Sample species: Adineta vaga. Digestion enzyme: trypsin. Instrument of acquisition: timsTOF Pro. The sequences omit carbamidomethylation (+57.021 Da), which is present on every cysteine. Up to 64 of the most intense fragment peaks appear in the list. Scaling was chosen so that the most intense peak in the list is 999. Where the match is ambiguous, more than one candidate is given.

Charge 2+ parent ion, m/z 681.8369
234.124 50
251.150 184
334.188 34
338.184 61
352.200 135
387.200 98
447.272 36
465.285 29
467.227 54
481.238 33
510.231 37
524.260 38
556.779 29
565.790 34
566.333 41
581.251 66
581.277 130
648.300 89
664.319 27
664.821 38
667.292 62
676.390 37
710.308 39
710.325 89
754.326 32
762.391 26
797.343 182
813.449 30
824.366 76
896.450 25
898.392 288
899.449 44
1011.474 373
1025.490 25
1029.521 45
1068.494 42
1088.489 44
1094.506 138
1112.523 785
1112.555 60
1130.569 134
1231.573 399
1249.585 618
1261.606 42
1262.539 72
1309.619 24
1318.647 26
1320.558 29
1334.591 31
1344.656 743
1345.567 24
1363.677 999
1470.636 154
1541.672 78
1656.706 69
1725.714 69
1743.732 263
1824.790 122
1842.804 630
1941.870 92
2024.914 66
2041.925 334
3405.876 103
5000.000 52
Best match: IHTLTSQDEYR
Confidence: secure, 99%
Calculated mass: 1361.6575 Da
Share of listed intensity explained: 39%
Cleavages seen: 8 of 10
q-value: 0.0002
Neutral mass: 1361.659 Da
Residues the ladder does not order: Q7-D8, Y10-R11
Assigned peaks: 251.150: b2 | 334.188: b3-18 | 338.184: y2 | 352.200: b3 | 447.272: b4-18 | 465.285: b4 | 467.227: y3 | 566.333: b5 | 710.308: y5 | 797.343: y6 | 896.450: b8 | 898.392: y7 | 1011.474: y8 | 1025.490: b9 | 1094.506: y9-18 | 1112.523: y9 | 1231.573: y10-18 | 1249.585: y10